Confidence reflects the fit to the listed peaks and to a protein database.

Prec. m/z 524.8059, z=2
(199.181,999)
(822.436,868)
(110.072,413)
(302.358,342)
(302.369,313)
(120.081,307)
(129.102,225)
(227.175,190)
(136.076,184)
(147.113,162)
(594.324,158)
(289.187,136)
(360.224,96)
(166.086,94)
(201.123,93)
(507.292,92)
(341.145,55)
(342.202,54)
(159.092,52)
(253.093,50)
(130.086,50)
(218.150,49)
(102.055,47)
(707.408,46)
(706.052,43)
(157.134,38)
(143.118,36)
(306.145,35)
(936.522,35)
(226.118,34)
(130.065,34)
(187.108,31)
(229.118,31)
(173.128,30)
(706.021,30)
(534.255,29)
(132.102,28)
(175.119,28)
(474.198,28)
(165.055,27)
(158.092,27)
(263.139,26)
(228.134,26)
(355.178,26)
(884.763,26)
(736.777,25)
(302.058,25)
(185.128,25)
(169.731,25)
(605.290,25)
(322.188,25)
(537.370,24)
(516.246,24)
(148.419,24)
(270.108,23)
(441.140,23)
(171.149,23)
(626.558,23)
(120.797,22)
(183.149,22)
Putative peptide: LIDLSFAAAK - 0.99
PTMs: none
Molecular formula: C49H81N11O14
Calculated mass: 1047.5964 Da
Intensity explained: 59%
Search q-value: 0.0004
Measured neutral mass: 1047.597 Da
Peak labels:
(199.181,999) [a2]
(822.436,868) [y8]
(110.072,413) [none]
(302.358,342) [none]
(302.369,313) [none]
(120.081,307) [immonium F]
(129.102,225) [y1-H2O]
(227.175,190) [b2]
(136.076,184) [none]
(147.113,162) [y1]
(594.324,158) [y6]
(289.187,136) [y3]
(360.224,96) [y4]
(166.086,94) [none]
(201.123,93) [y2-NH3]
(507.292,92) [y5]
(341.145,55) [none]
(342.202,54) [b3]
(159.092,52) [none]
(253.093,50) [none]
(130.086,50) [y1-NH3]
(218.150,49) [y2]
(102.055,47) [none]
(707.408,46) [y7]
(706.052,43) [none]
(157.134,38) [none]
(143.118,36) [none]
(306.145,35) [internal SFA]
(936.522,35) [none]
(226.118,34) [none]
(130.065,34) [none]
(187.108,31) [none]
(229.118,31) [internal ID]
(173.128,30) [none]
(706.021,30) [none]
(534.255,29) [none]
(132.102,28) [none]
(175.119,28) [none]
(474.198,28) [none]
(165.055,27) [none]
(158.092,27) [none]
(263.139,26) [none]
(228.134,26) [none]
(355.178,26) [none]
(884.763,26) [none]
(736.777,25) [none]
(302.058,25) [none]
(185.128,25) [none]
(169.731,25) [none]
(605.290,25) [none]
(322.188,25) [none]
(537.370,24) [none]
(516.246,24) [none]
(148.419,24) [none]
(270.108,23) [none]
(441.140,23) [none]
(171.149,23) [none]
(626.558,23) [none]
(120.797,22) [none]
(183.149,22) [none]

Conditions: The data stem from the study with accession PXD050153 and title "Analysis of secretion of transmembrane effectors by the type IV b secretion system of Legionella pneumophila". The sample was prepared from Legionella pneumophila. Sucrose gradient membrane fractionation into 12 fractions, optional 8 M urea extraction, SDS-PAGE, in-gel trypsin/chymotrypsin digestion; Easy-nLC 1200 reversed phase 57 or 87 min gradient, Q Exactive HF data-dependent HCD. Digestion enzyme: trypsin. The data were collected using HCD fragmentation.